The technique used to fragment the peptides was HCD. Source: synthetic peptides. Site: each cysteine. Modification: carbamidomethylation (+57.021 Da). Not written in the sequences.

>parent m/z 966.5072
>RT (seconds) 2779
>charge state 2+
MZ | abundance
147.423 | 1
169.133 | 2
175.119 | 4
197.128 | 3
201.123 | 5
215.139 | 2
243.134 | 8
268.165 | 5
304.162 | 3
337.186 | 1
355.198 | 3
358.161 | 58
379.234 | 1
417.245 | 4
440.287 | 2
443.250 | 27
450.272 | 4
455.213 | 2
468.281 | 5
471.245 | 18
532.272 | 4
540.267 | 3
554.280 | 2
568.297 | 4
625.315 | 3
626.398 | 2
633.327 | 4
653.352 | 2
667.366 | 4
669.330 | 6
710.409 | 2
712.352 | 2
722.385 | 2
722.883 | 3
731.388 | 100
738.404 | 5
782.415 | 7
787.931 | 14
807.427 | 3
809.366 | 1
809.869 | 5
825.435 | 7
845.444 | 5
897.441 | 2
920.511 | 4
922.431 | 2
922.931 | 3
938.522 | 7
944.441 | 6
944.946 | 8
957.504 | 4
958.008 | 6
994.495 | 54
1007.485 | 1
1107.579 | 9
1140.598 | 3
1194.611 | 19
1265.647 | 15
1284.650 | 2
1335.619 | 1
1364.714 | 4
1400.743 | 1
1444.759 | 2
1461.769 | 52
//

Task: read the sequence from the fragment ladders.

Charge 2+ and m/z 966.5072 put the neutral mass of the precursor at 1931.000 Da.

With water plus a proton (19.018) as the starting point, the y ladder from the C-terminus reads:
y1 175.119: +156.101 = R
y2 304.162: +129.043 = E
y3 417.245: +113.083 = L/I
y4 532.272: +115.027 = D
y5 669.330: +137.058 = H
y6 782.415: +113.085 = L/I
y7 897.441: +115.026 = D
y8 994.495: +97.054 = P
y9 1107.579: +113.084 = L/I
y10 1194.611: +87.032 = S
y11 1265.647: +71.036 = A
y12 1364.714: +99.067 = V
y13 1461.769: +97.055 = P
The whole peptide (MH+) lies 470.24 above the last y ion, matching an unresolved gap

b series from the N-terminal end, starting value H+ (1.007):
b2 243.134: +242.127 = possibly E + L/I, or K + N (order not shown)
b3 358.161: +115.027 = D
b4 471.245: +113.084 = L/I
b5 568.297: +97.052 = P
b6 667.366: +99.069 = V
b7 738.404: +71.038 = A
b8 825.435: +87.031 = S
b9 938.522: +113.087 = L/I
b 1400.743: +462.221 = an unresolved gap

From these steps alone: {242.127}DLPVASLPDLHDLER. L stands for leucine or isoleucine, which have the same mass.

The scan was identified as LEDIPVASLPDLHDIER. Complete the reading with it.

242.127: LE, 242.127 by calculation
Peptide mass: 1931.000 Da (calculated).

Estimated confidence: near certain, 99%
Fragment matches: [(169.13, "internal-PV-CO"), (175.12, "y1"), (197.13, "internal-PV"), (201.12, "internal-SL"), (215.14, "a2"), (243.13, "b2"), (268.17, "internal-PVA"), (304.16, "y2"), (355.20, "internal-PVAS"), (358.16, "b3"), (417.25, "y3"), (443.25, "a4"), (455.21, "internal-EDIP"), (468.28, "internal-PVASL"), (471.25, "b4"), (532.27, "y4"), (568.30, "b5"), (633.33, "y11++"), (667.37, "b6"), (669.33, "y5"), (710.41, "a7"), (722.39, "y13-H2O++"), (722.88, "y13-H2O++ isotope"), (731.39, "y13++"), (738.40, "b7"), (782.42, "y6"), (787.93, "y14++"), (807.43, "b8-H2O"), (825.44, "b8"), (845.44, "y15++"), (897.44, "y7"), (920.51, "b9-H2O"), (938.52, "b9"), (957.50, "precursor-H2O++"), (958.01, "precursor-H2O++ isotope"), (994.50, "y8"), (1107.58, "y9"), (1194.61, "y10"), (1265.65, "y11"), (1364.71, "y12"), (1400.74, "b13"), (1461.77, "y13")]